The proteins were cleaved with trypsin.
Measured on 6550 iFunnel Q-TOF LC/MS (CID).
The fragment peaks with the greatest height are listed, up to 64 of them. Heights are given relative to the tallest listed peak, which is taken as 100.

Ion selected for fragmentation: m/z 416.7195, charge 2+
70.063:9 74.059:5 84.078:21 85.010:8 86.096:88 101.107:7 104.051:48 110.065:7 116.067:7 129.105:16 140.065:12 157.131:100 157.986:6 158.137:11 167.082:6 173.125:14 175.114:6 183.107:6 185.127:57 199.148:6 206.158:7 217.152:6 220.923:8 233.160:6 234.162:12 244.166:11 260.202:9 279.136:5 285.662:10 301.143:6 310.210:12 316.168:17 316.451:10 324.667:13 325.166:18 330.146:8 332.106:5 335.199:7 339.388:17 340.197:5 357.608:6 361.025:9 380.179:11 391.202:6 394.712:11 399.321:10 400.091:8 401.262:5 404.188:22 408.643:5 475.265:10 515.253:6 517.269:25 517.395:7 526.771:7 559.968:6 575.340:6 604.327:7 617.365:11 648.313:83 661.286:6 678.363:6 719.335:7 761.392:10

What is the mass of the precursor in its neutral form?
831.424 Da = 2 × (m/z − 1.00728).

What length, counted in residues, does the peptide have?
7 amino acid residues.

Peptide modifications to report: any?
The answer is no.

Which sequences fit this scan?
1. ALMLNDR - 0.90

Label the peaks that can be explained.
157.131 = a2, 86.096 = imm L/I, 648.313 = y5, 185.127 = b2, 104.051 = imm M, 517.269 = y4, 404.188 = y3, 316.168 = b3, 324.667 = y5++, 761.392 = y6